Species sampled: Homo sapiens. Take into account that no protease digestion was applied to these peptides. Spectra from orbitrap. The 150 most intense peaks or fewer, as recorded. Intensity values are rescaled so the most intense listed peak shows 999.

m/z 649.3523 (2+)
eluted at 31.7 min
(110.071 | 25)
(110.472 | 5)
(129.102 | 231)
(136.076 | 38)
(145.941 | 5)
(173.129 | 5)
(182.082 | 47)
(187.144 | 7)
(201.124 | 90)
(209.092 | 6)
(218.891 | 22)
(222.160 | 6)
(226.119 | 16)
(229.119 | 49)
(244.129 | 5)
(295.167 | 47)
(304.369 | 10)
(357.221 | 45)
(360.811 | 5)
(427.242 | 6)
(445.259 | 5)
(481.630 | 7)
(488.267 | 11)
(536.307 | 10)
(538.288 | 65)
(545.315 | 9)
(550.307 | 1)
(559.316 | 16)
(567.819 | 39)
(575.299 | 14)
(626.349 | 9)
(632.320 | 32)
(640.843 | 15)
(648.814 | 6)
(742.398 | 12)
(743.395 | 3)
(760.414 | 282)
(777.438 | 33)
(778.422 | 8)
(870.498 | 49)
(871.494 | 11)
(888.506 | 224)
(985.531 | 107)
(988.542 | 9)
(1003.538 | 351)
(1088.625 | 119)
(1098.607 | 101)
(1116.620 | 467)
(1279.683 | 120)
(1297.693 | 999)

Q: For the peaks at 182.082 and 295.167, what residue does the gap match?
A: Measured gap 113.085 versus residue mass 113.084: a match to leucine or isoleucine (L/I).

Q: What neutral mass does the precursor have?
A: 1296.690 Da, the result of (m/z minus 1.00728) times 2.

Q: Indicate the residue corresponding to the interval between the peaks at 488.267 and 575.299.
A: The step is 87.032; serine (S) has residue mass 87.032 and matches it.

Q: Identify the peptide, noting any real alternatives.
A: LSRMSGKKDLY - very high

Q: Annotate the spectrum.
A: 136.076 Y immonium, 173.129 a2, 182.082 y1, 201.124 b2, 229.119 int DL, 244.129 int KD, 295.167 y2, 357.221 b3, 488.267 b4, 538.288 y4, 550.307 b10-NH3++, 575.299 b5, 632.320 b6, 640.843 parent-NH3++, 742.398 b7-H2O, 743.395 b7-H2O isotope, 760.414 b7, 870.498 b8-H2O, 888.506 b8, 985.531 b9-H2O, 1003.538 b9, 1088.625 a10, 1098.607 b10-H2O, 1116.620 b10, 1297.693 parent

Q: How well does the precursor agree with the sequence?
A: The calculated m/z comes out at 649.3503, for an error of +3.1 ppm.

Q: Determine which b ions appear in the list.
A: b2, b3, b4, b5, b6, b7, b8, b9 and b10.